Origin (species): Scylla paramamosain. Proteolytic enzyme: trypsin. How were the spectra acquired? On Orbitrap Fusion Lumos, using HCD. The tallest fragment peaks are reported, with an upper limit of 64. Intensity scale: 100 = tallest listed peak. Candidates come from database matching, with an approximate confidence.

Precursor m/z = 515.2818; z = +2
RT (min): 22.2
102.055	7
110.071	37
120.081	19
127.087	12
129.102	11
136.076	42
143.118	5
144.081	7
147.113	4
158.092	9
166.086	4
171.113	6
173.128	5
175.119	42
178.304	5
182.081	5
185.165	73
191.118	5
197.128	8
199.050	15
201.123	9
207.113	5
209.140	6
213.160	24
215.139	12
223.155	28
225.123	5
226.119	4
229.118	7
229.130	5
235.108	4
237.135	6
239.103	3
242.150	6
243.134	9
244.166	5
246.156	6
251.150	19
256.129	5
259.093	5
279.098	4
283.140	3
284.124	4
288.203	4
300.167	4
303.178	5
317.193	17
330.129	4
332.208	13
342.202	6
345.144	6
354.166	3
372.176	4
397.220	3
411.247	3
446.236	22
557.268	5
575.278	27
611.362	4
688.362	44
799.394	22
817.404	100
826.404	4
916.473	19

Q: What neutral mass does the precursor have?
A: Result 1028.549 Da; calc: (m/z − 1.00728) × 2.

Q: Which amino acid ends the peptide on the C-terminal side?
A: Arginine (R)

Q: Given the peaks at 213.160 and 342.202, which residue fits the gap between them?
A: The match is glutamate (E): gap 129.042, residue mass 129.043.

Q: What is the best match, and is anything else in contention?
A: LVELEEAAR
P(correct): 99%

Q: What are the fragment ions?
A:
immonium E: 102.06
y1-NH3: 158.09
y1: 175.12
a2: 185.17
internal VE-CO: 201.12
b2: 213.16
internal EL-CO: 215.14
internal EL-H2O: 225.12
internal VE: 229.12
y2-NH3: 229.13
internal EL: 243.13
y2: 246.16
internal EE: 259.09
y3-NH3: 300.17
y3: 317.19
internal EEA: 330.13
b3: 342.20
internal ELE-H2O: 354.17
internal ELE: 372.18
y4: 446.24
y5-H2O: 557.27
y5: 575.28
y6: 688.36
y7-H2O: 799.39
y7: 817.40
y8: 916.47

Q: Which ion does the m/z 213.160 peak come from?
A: Ion: b2. m/z: 213.160. Corresponds to the first 2 residues (LV), charge 1+.

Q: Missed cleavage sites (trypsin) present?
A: No missed cleavages.

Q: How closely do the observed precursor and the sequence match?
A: Compared with the calculated m/z (515.2824), the error amounts to -1.1 ppm.